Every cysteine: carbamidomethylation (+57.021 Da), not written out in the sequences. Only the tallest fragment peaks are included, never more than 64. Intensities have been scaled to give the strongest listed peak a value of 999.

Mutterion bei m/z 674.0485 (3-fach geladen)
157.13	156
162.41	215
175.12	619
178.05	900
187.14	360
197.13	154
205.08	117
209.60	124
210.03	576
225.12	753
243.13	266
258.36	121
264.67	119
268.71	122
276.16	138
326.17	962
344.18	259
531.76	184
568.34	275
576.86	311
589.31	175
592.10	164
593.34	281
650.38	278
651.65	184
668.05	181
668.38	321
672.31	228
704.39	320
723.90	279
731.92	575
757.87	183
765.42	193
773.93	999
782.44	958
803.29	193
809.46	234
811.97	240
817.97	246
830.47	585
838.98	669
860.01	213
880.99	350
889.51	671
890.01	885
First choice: [+42.0106]-SLTLTYFPVRGRAEVIR (prob. 0.90)
Elemental formula: C92H150N26O25 | Mass error: -1.4 ppm | Intensity explained: 62% | Bonds covered: 6 of 16 | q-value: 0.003 | Taxon: Salmo salar | Observed mass: 2019.124 Da
Fragment annotation: 773.93 is y13-NH3++, 326.17 is b3-H2O, 782.44 is y13++, 890.01 is y15++ isotope, 225.12 is b2-H2O, 889.51 is y15++, 838.98 is y14++, 175.12 is y1, 830.47 is y14-NH3++, 731.92 is y12++, 880.99 is y15-NH3++, 668.38 is parent-NH3+++, 576.86 is y10++, 593.34 is y15+++, 568.34 is y10-NH3++, 243.13 is b2, 344.18 is b3, 668.05 is parent-H2O+++, 197.13 is PV internal

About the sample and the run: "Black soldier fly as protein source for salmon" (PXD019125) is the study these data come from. Organism(s): Salmo salar. Experimental condition: material: skin mucus; time: 7 weeks of feeding. Cleaved with trypsin. The instrument in this experiment was Q Exactive; ions were fragmented by HCD.